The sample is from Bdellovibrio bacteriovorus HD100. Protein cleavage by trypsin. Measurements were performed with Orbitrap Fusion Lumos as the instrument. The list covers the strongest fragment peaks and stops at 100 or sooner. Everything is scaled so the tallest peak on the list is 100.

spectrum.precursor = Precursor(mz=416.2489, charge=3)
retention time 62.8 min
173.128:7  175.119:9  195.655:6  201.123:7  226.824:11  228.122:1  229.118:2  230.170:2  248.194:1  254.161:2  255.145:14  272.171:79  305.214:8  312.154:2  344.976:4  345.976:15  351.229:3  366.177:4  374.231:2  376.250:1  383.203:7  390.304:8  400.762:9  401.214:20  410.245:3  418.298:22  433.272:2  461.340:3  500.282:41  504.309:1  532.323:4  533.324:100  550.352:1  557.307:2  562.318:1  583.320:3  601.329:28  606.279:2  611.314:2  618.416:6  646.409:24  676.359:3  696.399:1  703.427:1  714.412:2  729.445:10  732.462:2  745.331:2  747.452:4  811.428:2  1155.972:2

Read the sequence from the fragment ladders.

The precursor is at m/z 416.2489, its charge is 3+, and its neutral mass is 1245.725 Da.

y ladder from the C-terminus, baseline water + proton = 19.018:
y1 175.119: +156.101 = R
y2 272.171: +97.052 = P
y3 401.214: +129.043 = E
y4 500.282: +99.068 = V
y5 601.329: +101.047 = T
y6 714.412: +113.083 = L/I
Gap between the last y ion and the whole peptide (MH+): 532.32 = a gap that fits D + L/I, or E + V, or M + P, after taking off the terminal +304.21 (order open)

Stepping through the b ions from the N-terminus, beginning from a proton (1.007):
b1 418.298: +417.291 = L/I with the terminal +304.21
b2 533.324: +115.026 = D
b3 646.409: +113.085 = L/I
b4 747.452: +101.043 = T

The peptide comes out as (tmtpro)-IDLTVEPR, calculated mass 1245.725 Da. The ladders do not distinguish L from I.

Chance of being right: 0.99
Annotation: 175.119 (y1); 272.171 (y2); 401.214 (y3); 500.282 (y4); 601.329 (y5); 714.412 (y6); 418.298 (b1); 533.324 (b2); 646.409 (b3); 747.452 (b4); 254.161 (y2-H2O); 255.145 (y2-NH3); 383.203 (y3-H2O); 583.320 (y5-H2O); 696.399 (y6-H2O); 811.428 (y7-H2O); 729.445 (b4-H2O); 390.304 (a1); 618.416 (a3); 410.245 (prec-H2O(3+)); 173.128 (internal TV-CO); 201.123 (internal TV); 229.118 (internal DL); 305.214 (cleaved tag)